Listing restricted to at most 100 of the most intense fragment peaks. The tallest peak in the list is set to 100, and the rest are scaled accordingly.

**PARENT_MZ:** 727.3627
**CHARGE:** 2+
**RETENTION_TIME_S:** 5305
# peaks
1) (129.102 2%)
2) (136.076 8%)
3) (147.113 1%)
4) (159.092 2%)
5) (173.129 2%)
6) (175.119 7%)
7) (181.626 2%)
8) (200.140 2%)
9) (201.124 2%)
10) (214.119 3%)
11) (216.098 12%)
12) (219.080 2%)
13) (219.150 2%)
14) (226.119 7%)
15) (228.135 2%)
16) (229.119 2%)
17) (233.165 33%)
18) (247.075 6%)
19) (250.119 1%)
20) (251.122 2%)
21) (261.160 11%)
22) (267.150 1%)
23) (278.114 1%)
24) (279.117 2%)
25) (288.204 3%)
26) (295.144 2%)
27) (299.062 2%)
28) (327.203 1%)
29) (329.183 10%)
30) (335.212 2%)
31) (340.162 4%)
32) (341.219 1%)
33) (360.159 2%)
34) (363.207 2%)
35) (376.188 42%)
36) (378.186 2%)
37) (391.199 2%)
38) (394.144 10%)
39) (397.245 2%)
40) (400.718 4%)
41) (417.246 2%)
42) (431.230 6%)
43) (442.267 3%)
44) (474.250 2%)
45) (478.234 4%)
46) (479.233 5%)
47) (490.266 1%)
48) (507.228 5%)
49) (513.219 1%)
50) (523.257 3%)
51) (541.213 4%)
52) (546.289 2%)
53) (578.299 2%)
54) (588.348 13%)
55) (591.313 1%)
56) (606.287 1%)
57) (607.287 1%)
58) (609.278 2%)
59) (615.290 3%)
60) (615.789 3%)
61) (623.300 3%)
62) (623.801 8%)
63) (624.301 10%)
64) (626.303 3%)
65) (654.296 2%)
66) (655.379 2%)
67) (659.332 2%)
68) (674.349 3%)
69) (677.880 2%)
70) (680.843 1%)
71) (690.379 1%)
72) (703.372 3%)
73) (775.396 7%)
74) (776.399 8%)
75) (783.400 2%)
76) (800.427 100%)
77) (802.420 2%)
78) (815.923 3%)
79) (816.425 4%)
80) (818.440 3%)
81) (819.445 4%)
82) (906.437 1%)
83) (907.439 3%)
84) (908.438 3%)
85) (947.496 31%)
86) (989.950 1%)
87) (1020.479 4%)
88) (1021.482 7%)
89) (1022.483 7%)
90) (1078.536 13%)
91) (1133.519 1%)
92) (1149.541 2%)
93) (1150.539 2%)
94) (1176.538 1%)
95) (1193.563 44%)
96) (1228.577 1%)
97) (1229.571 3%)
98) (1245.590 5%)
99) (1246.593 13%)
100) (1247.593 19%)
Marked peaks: y1 = 175.119 | y5 = 588.348 | y6 = 703.372 | y7 = 800.427 | y7++ = 400.718 | y8 = 947.496 | y8++ = 474.250 | y9 = 1078.536 | y10 = 1193.563 | b2 = 261.160 | b3 = 376.188 | b4 = 507.228 | b5 = 654.296 | y7-NH3 = 783.400 | y10-NH3 = 1176.538 | a2 = 233.165 | a4 = 479.233 | a5 = 626.303 | internal NL-CO = 200.140 | internal ID-CO = 201.124 | internal DM-CO = 219.080 | internal NL = 228.135 | internal ID = 229.119 | internal DM = 247.075 | internal MF-CO = 251.122 | internal MF = 279.117 | internal NLV = 327.203 | internal IDM = 360.159 | internal DMF = 394.144
Sequence: FIDMFPDSNLVR (confidence 99%)
Modifications: none
Chemical formula: C66H100N16O19S
Calculated mass: 1452.7071 Da
Intensity explained: 58%
Cleavages seen: 7 of 11
From protein: ATP-dependent RNA helicase SUPV3L1, mitochondrial (Supv3l1, G3H6T7)
Position in protein: 645-656
Protein's organism: Cricetulus griseus
Precursor neutral mass: 1452.711 Da
Probably mixed in: TNLIVNYLPQNMTQEELR (3+, m/z 726.04): b2 = 216.098 | y2 = 288.204 | b3 = 329.183 | y3 = 417.246 | b4 = 442.267 | y4 = 546.289 | b6 = 655.379 | y5 = 674.349 | y6 = 775.396 | b7 = 818.440 | y7 = 906.437 | y8 = 1020.479 | y10 = 1245.590

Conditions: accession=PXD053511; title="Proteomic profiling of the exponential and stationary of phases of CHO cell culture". The sample was prepared from Cricetulus griseus. Sample conditions: strain: CHO-K1GS (non-antibody producing); material: cell pellet; medium: CD FortiCHO with 4 mM L-glutamine; treatment: cycloheximide before harvest; dose: 100 µg/ml for 5 min; time: 96 h (exponential phase). The proteins were cleaved with trypsin. MS instrument: Orbitrap Eclipse | fragmentation: HCD.